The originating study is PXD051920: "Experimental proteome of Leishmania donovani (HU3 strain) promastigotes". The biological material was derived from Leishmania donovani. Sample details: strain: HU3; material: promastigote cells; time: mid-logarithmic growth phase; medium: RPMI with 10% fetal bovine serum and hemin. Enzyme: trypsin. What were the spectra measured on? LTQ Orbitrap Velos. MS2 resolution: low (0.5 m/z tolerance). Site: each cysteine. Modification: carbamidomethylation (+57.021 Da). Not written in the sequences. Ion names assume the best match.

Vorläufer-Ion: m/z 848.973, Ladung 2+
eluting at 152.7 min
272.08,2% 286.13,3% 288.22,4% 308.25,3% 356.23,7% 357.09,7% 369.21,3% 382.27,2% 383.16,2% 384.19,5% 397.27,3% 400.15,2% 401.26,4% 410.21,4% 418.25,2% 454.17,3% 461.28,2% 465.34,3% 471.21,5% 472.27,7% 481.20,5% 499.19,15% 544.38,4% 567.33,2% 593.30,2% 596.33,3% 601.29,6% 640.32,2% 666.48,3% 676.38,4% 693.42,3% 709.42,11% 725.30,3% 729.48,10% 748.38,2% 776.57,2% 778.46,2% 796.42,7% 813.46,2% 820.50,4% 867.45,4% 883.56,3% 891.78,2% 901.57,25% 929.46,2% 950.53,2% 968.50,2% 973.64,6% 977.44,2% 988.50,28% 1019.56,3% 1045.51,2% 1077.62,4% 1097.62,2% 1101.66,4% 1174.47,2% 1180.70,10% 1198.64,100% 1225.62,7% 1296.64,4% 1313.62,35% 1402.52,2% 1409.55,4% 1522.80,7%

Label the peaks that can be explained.
288.22: y2+, 401.26: y3+, 472.27: y4+, 601.29: y5+, 729.48: y6+, 901.57: y8+, 988.50: y9+, 1101.66: y10+, 1198.64: y11+, 1313.62: y12+, 384.19: b5+, 499.19: b6+, 596.33: b7+, 709.42: b8+, 796.42: b9+, 867.45: b10+, 968.50: b11+, 1225.62: b13+, 1522.80: b16+, 883.56: y8-H2O+, 1180.70: y11-H2O+, 481.20: b6-H2O+, 950.53: b11-H2O+, 356.23: a5+, 471.21: a6+

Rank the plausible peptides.
AAAGLDPLSATQEALIR 0.99

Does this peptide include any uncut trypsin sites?
No missed sites.

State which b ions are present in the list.
b5, b6, b7, b8, b9, b10, b11, b13 and b16.